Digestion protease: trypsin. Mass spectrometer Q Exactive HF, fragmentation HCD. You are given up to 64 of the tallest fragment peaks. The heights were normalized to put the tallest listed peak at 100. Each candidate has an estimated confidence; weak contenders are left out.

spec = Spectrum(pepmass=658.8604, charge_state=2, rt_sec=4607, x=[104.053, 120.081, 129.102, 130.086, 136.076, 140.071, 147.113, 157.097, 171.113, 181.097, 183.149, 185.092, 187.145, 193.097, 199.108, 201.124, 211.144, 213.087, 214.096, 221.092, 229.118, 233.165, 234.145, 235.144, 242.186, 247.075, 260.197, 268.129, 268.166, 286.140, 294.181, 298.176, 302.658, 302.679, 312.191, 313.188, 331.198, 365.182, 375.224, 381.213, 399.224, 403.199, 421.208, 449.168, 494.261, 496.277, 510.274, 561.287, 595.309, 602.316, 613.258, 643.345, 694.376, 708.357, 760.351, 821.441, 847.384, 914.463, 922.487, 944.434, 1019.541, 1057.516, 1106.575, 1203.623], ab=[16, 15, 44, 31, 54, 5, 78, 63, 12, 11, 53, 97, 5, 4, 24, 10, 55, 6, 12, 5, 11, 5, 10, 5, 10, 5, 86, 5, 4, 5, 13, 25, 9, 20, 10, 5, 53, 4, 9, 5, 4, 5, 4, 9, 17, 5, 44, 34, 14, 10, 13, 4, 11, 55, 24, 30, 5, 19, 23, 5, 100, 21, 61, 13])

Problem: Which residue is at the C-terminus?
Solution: That is lysine (K).

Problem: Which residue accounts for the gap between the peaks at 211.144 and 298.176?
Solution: The match is serine (S): gap 87.032, residue mass 87.032.

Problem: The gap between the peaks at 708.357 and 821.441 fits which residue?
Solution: For a gap of 113.084, the match is leucine or isoleucine (L/I), with residue mass 113.084.

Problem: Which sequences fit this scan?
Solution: IPSPTLFGEDIK, probability 99%

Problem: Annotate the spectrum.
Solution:
m/z 120.081: imm. F
m/z 129.102: y1-18
m/z 130.086: y1-17
m/z 147.113: y1
m/z 157.097: internal PS-28
m/z 171.113: internal PT-28
m/z 181.097: internal PT-18
m/z 183.149: a2
m/z 185.092: internal PS
m/z 199.108: internal PT
m/z 201.124: internal DI-28
m/z 211.144: b2
m/z 229.118: internal DI
m/z 242.186: y2-18
m/z 260.197: y2
m/z 268.129: internal SPT-18
m/z 286.140: internal SPT
m/z 294.181: internal PTL-18
m/z 298.176: b3
m/z 312.191: internal PTL
m/z 375.224: y3
m/z 399.224: internal SPTL
m/z 449.168: internal FGED
m/z 496.277: b5
m/z 510.274: y9^2
m/z 561.287: y5
m/z 602.316: y11^2
m/z 643.345: internal PSPTLF
m/z 708.357: y6
m/z 821.441: y7
m/z 922.487: y8
m/z 1019.541: y9
m/z 1057.516: b10
m/z 1106.575: y10
m/z 1203.623: y11

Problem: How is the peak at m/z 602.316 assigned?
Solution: That peak, m/z 602.316, is y11^2: the last 11 residues (PSPTLFGEDIK), charge 2+.

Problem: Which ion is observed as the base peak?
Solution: Ion: y9. m/z: 1019.541. Corresponds to the last 9 residues (PTLFGEDIK), charge 1+.